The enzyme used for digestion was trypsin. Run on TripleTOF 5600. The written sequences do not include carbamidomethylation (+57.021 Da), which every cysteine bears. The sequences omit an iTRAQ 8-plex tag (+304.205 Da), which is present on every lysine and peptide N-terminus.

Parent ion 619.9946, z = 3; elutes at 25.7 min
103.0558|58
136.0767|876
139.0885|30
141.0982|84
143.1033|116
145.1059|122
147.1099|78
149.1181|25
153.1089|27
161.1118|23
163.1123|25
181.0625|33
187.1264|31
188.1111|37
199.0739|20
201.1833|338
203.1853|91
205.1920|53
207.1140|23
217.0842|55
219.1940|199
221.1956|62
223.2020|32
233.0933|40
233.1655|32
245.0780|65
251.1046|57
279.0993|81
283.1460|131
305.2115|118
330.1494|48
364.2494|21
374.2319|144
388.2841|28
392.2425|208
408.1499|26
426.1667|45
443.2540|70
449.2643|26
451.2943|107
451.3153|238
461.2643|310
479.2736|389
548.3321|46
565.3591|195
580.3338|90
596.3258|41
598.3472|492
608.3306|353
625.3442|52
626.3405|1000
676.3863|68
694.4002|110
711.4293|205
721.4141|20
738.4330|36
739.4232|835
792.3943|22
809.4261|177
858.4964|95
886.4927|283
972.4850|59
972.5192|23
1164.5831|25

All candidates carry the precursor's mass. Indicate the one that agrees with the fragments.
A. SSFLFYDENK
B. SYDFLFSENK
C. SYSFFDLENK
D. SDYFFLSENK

A; SSFLFYDENK.

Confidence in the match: 99%
Marked peaks:
- b3, 626.3405
- imm Y, 136.0767
- b4, 739.4232
- a3, 598.3472
- b2, 479.2736
- b3-H2O, 608.3306
- b2-H2O, 461.2643
- b5, 886.4927
- y1, 451.3153
- b1, 392.2425
- a4, 711.4293
- y2, 565.3591
- y4, 809.4261
- tag ion, 305.2115
- y3, 694.4002
- a5, 858.4964
- y3-H2O, 676.3863
- y5, 972.4850
- y2-NH3, 548.3321
- internal-FYD, 426.1667
- b7, 1164.5831
- y4-NH3, 792.3943
- a1, 364.2494
- b4-H2O, 721.4141